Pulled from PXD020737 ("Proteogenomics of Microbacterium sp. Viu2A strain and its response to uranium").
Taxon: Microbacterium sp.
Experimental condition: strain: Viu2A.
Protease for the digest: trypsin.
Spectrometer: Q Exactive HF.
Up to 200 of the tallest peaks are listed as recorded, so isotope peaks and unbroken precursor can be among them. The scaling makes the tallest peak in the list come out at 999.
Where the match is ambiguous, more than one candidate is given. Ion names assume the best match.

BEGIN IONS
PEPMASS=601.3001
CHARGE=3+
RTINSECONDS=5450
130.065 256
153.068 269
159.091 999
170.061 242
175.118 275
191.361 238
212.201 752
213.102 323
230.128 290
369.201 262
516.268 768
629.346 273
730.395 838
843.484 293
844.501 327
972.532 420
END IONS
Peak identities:
* 159.091 = immonium W
* 175.118 = y1
* 230.128 = a2
* 369.201 = y3
* 516.268 = y4
* 629.346 = y5
* 730.395 = y6
* 843.484 = y7
* 972.532 = y8
Candidate: WAQESDIELTLFHGR [0.99]
Mods: none; Formula: C81H120N22O25; Error: -0.6 ppm; Explained intensity: 65%; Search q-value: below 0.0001; Residues the ladder does not order: W1-I7, H13-G14